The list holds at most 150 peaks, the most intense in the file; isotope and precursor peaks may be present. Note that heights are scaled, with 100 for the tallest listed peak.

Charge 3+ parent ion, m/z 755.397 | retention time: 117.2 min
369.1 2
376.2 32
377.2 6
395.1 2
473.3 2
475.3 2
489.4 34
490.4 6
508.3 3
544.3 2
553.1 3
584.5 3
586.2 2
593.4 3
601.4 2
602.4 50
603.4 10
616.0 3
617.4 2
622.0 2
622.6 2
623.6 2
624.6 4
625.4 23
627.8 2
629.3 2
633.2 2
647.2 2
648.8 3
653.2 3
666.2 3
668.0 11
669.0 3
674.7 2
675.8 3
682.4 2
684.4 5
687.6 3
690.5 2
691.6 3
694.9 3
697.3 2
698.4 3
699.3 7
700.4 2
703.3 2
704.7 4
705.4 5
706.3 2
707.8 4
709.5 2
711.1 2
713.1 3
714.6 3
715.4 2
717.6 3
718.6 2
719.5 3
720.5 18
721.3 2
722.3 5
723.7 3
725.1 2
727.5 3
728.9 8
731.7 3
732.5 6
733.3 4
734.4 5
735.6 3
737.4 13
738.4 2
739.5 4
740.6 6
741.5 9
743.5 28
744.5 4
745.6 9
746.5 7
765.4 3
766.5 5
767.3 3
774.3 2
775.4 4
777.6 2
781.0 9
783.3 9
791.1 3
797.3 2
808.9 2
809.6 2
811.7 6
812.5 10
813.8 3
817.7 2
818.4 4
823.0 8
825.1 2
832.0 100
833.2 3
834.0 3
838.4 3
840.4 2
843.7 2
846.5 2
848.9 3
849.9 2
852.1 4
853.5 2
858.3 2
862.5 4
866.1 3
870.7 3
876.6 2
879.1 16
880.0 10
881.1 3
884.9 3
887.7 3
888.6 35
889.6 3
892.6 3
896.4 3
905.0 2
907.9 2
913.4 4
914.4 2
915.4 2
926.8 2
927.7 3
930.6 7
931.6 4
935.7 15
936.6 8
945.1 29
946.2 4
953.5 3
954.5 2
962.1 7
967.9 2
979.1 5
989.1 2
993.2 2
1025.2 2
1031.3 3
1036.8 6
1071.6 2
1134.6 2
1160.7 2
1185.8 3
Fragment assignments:
| m/z | ion |
|---|---|
| 376.2 | y1 +K[TMT6plex] |
| 489.4 | y2 +L |
| 602.4 | y3 +L |
| 668.0 | y9++ |
| 741.5 | y10++ +F |
| 684.4 | b7 |
| 783.3 | b8 +V |
| 930.6 | b9 +F |
| 832.0 | b15++ |
| 888.6 | b16++ +L |
| 945.1 | b17++ +L |
| 812.5 | y5-NH3 |
| 377.2 | y1 isotope |
| 490.4 | y2 isotope |
| 603.4 | y3 isotope |
| 931.6 | b9 isotope |
Putative peptide: LNNPGSTVFTEDC[Carbamidomethyl]NILLK[TMT6plex] (confidence 99%)
Elemental formula: C96[13C]4H163N24[15N]O32S
Calculated monoisotopic mass: 2263.1721 Da
Intensity explained: 40%
Bond coverage: 6 of 17
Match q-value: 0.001
Organism: Homo sapiens
Measured neutral mass: 2263.169 Da
Residues the ladder does not order: L1-T7, T10-I15

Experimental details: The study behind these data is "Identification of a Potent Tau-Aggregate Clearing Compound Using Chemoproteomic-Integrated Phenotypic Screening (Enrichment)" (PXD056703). The origin of the sample is Homo sapiens. Recorded for this sample: strain: SH-SY5Y; material: cell lysate; extract: streptavidin enrichment of probe-labelled proteins. Proteolytic enzyme: trypsin. Data were collected with CID fragmentation on Orbitrap Fusion Lumos. Low-resolution MS/MS; allow 0.5 m/z on fragment masses.